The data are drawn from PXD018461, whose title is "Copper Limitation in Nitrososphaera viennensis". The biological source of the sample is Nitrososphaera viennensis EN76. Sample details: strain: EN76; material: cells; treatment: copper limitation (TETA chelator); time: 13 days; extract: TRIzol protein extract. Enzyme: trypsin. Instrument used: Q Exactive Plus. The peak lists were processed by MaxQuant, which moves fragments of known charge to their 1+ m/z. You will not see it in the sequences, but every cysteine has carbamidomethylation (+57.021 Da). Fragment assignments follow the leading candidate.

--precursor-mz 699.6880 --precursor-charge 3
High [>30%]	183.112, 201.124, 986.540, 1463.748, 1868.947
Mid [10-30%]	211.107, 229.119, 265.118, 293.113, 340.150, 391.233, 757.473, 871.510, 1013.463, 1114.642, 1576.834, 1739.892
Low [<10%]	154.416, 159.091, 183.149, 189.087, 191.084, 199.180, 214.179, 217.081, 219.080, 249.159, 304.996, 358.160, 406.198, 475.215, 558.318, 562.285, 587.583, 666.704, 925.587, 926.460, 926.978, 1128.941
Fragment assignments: 191.084 is internal-SM-CO, 201.124 is a2, 211.107 is b2-H2O, 219.080 is internal-SM, 229.119 is b2, 265.118 is internal-EY-CO, 293.113 is internal-EY, 340.150 is b3-H2O, 358.160 is b3, 391.233 is y3, 406.198 is internal-EYL, 757.473 is y6, 871.510 is y7, 926.460 is y15-NH3++, 986.540 is y8, 1114.642 is y9, 1463.748 is y12, 1576.834 is y13, 1739.892 is y14, 1868.947 is y15
Sequences that fit:
1. EVEYLSMMKDNPIRPFK | 99%
Modifications: none
Chemical formula: C94H149N23O27S2
Theoretical neutral mass: 2096.0435 Da
Error: -0.6 ppm
Matched intensity: 79%
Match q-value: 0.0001
Species: Nitrososphaera viennensis